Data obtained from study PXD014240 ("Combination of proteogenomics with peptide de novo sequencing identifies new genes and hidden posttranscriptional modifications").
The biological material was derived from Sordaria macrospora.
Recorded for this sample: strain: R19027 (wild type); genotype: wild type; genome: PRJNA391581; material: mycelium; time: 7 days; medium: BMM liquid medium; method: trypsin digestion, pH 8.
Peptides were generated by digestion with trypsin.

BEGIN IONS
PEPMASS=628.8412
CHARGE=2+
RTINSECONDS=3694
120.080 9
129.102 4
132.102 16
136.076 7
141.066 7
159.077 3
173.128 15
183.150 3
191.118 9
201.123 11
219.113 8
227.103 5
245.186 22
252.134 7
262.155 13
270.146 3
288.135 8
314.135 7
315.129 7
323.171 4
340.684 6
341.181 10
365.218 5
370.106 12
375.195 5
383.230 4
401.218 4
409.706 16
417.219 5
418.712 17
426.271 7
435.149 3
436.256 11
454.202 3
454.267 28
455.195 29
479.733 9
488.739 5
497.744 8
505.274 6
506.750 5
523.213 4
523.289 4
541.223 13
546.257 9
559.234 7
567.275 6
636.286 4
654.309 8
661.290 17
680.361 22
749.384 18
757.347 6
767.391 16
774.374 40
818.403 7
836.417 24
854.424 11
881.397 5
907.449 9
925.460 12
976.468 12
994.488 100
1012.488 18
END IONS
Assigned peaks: 132.102 = y1; 245.186 = y2; 383.230 = b4; 454.267 = b5; 680.361 = b7; 767.391 = b8; 854.424 = b9; 925.460 = b10; 1012.488 = b11; 365.218 = b4-H2O; 436.256 = b5-H2O; 749.384 = b8-H2O; 836.417 = b9-H2O; 907.449 = b10-H2O; 994.488 = b11-H2O; 183.150 = a2; 426.271 = a5; 141.066 = SA-H2O internal; 159.077 = SA internal; 173.128 = SI-CO internal; 201.123 = SI internal; 227.103 = PE internal; 252.134 = PAT-H2O internal; 270.146 = PAT internal; 314.135 = PES internal; 341.181 = PATA internal; 559.234 = PESSAS internal; 567.275 = PATAPE internal
Proposed peptide: LPATAPESSASIL [high, 95%]
Elemental formula: C55H93N13O20
Theoretical neutral mass: 1255.6660 Da
Error: +1.5 ppm
Intensity explained: 55%
Bonds covered: 8 of 12
Source protein: mitochondrial processing peptidase (SMACR_05811, A0A8S8ZMY7)